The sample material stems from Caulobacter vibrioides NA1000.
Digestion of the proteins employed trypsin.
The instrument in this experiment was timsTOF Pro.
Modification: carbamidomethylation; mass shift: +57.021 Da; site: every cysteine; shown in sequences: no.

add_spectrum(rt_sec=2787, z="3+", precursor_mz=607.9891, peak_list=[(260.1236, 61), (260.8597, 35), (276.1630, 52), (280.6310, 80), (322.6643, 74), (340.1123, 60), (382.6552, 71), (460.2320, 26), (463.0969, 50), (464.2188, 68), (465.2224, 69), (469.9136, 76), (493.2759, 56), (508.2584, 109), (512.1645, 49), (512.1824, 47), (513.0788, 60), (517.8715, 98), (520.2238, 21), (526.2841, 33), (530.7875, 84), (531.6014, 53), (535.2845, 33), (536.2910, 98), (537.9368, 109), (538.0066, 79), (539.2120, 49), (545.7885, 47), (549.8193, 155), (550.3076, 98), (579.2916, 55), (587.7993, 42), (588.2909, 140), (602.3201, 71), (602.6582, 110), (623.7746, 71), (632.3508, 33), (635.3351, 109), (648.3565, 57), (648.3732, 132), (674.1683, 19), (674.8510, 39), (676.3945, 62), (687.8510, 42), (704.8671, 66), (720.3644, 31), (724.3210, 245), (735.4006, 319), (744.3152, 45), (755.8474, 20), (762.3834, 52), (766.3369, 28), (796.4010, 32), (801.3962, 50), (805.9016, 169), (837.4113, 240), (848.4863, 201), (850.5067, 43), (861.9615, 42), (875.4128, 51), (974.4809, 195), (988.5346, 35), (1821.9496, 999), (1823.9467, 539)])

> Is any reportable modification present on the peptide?
No, none to report.

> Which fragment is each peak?
- internal-SAT, 260.1236
- y2, 276.1630
- y9++, 493.2759
- y14+++, 508.2584
- y5, 535.2845
- y10++, 549.8193
- b11++, 587.7993
- precursor-NH3+++, 602.3201
- precursor-NH3+++ iso1, 602.6582
- b12-H2O++, 635.3351
- y6, 648.3732
- b13++, 687.8510
- b7, 724.3210
- y7, 735.4006
- y15-H2O++, 796.4010
- b8, 837.4113
- y8, 848.4863
- b9, 974.4809
- precursor, 1821.9496

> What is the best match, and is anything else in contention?
LVSDHGDLHLSISATTR
Probability correct: 99%